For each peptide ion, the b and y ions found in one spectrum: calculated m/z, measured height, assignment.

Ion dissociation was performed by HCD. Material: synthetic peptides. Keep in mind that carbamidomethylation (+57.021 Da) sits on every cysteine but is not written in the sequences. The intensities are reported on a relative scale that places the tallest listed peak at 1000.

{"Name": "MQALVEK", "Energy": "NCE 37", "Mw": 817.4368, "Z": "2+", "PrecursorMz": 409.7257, "masses": [147.113, 244.658, 260.106, 276.155, 331.143, 375.224, 444.228, 488.308, 559.345, 687.404], "heights": [816, 6, 473, 1000, 322, 788, 24, 293, 472, 109], "label": ["y1", "y4++", "b2", "y2", "b3", "y3", "b4", "y4", "y5", "y6"]}

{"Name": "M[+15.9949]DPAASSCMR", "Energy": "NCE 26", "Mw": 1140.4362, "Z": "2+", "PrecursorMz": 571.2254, "masses": [175.119, 263.070, 306.159, 360.122, 431.159, 440.194, 466.190, 497.708, 502.197, 553.222, 589.229, 640.254, 711.291, 782.328, 879.381, 994.408], "heights": [33, 500, 16, 46, 82, 966, 29, 28, 112, 120, 27, 344, 302, 152, 1000, 71], "label": ["y1", "b2", "y2", "b3", "b4", "y8++", "y3", "y9++", "b5", "y4", "b6", "y5", "y6", "y7", "y8", "y9"]}

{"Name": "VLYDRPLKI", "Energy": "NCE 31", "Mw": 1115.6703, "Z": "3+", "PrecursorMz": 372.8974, "masses": [132.102, 187.144, 213.160, 260.197, 313.721, 371.235, 373.281, 452.766, 470.334, 509.308, 626.435, 741.462, 904.525], "heights": [447, 49, 200, 825, 65, 114, 351, 505, 64, 111, 267, 696, 1000], "label": ["y1", "y3++", "b2", "y2", "y5++", "y6++", "y3", "y7++", "y4", "y8++", "y5", "y6", "y7"]}

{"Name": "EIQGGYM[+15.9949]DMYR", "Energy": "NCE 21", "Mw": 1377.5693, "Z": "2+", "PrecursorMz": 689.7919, "masses": [175.119, 243.134, 338.182, 371.193, 469.223, 568.729, 584.250, 625.271, 731.285, 894.348, 951.370, 1008.391, 1136.450], "heights": [120, 128, 117, 131, 40, 1000, 122, 72, 229, 125, 264, 926, 219], "label": ["y1", "b2", "y2", "b3", "y3", "y9++", "y4", "y10++", "y5", "y6", "y7", "y8", "y9"]}

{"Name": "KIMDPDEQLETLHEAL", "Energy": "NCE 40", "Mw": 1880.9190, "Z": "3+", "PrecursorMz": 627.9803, "masses": [121.597, 132.102, 203.139, 242.186, 373.227, 415.192, 469.241, 488.254, 585.307, 683.372, 700.333, 812.415, 829.376, 925.499, 957.435], "heights": [23, 647, 65, 165, 301, 43, 611, 1000, 86, 182, 658, 171, 293, 78, 257], "label": ["b2++", "y1", "y2", "b2", "b3", "b7++", "y4", "b4", "b5", "y6", "b6", "y7", "b7", "y8", "b8"]}

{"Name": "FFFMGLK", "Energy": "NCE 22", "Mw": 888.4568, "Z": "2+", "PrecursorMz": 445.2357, "masses": [147.113, 260.197, 295.144, 298.167, 317.218, 371.701, 442.213, 448.259, 573.253, 595.327, 630.274, 742.396], "heights": [26, 10, 258, 6, 57, 15, 29, 99, 2, 1000, 2, 312], "label": ["y1", "y2", "b2", "y5++", "y3", "y6++", "b3", "y4", "b4", "y5", "b5", "y6"]}

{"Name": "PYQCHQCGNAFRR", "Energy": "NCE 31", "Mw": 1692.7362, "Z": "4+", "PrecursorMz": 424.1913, "masses": [175.119, 261.123, 275.166, 343.639, 360.699, 382.518, 389.182, 435.861, 440.714, 478.288, 478.547, 504.743, 532.902, 573.273, 653.288, 717.317], "heights": [405, 103, 45, 42, 147, 172, 48, 180, 486, 48, 95, 648, 587, 558, 1000, 203], "label": ["y1", "b2", "y4++", "b5++", "y6++", "y9+++", "b3", "y10+++", "y7++", "y3", "y11+++", "y8++", "y12+++", "y9++", "y10++", "y11++"]}

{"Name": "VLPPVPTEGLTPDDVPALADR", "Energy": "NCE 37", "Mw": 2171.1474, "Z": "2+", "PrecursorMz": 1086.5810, "masses": [175.119, 213.160, 290.146, 310.213, 361.183, 407.265, 474.267, 506.334, 534.770, 545.304, 585.293, 642.357, 741.425, 833.918, 856.452, 883.452, 931.978, 971.479, 980.505, 1068.532, 1169.580, 1282.664, 1339.685, 1468.728, 1569.776, 1666.828, 1765.897, 1862.949], "heights": [426, 126, 46, 16, 77, 57, 72, 26, 15, 40, 12, 382, 1000, 60, 390, 12, 9, 64, 472, 598, 218, 52, 199, 56, 56, 424, 28, 47], "label": ["y1", "b2", "y2", "b3", "y3", "b4", "y4", "b5", "y10++", "y5", "y11++", "y6", "y7", "y16++", "y8", "y17++", "y18++", "y9", "y19++", "y10", "y11", "y12", "y13", "y14", "y15", "y16", "y17", "y18"]}

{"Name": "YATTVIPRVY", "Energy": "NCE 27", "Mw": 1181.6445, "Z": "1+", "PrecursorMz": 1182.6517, "masses": [534.303, 536.271, 649.356, 902.509, 1001.578, 1019.588], "heights": [681, 393, 265, 716, 952, 1000], "label": ["y4", "b5", "b6", "b8", "b9", "y9"]}

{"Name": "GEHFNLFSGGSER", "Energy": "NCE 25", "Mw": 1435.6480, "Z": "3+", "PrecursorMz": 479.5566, "masses": [175.119, 253.122, 296.638, 304.162, 324.130, 349.666, 370.172, 391.194, 423.201, 448.215, 466.717, 471.199, 505.237, 585.242, 592.269, 698.326, 739.337, 845.394, 932.426], "heights": [40, 26, 134, 13, 24, 53, 40, 51, 25, 171, 42, 22, 506, 100, 1000, 444, 82, 90, 18], "label": ["y1", "y5++", "y6++", "y2", "b3", "b6++", "y7++", "y3", "b7++", "y4", "b8++", "b4", "y5", "b5", "y6", "b6", "y7", "b7", "b8"]}

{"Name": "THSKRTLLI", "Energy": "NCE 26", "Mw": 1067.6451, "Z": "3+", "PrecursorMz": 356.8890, "masses": [132.102, 239.114, 245.186, 305.675, 326.146, 356.198, 412.741, 415.777, 469.283, 484.306, 824.474, 830.546], "heights": [648, 554, 56, 11, 42, 23, 494, 73, 1000, 90, 72, 13], "label": ["y1", "b2", "y2", "b5++", "b3", "b6++", "b7++", "y7++", "b8++", "y8++", "b7", "y7"]}

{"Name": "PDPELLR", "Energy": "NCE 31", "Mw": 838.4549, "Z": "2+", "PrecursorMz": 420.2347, "masses": [175.119, 213.087, 288.203, 314.195, 371.708, 401.287, 530.330, 627.382, 742.409], "heights": [86, 245, 20, 356, 13, 105, 105, 1000, 145], "label": ["y1", "b2", "y2", "y5++", "y6++", "y3", "y4", "y5", "y6"]}

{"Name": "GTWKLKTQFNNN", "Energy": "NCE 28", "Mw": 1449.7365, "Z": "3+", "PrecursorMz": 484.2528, "masses": [133.061, 159.076, 247.104, 345.156, 472.272, 473.251, 545.806, 586.335, 602.827, 659.849, 943.536], "heights": [1000, 338, 79, 49, 106, 162, 236, 169, 389, 646, 63], "label": ["y1", "b2", "y2", "b3", "b8++", "b4", "b9++", "b5", "b10++", "b11++", "b8"]}

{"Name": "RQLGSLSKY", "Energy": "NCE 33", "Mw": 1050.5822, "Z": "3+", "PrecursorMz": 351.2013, "masses": [182.081, 199.108, 285.167, 310.176, 397.208, 398.251, 435.761, 455.272, 542.305], "heights": [171, 26, 1000, 205, 254, 167, 35, 259, 150], "label": ["y1", "y3++", "b2", "y2", "y3", "b3", "b8++", "b4", "b5"]}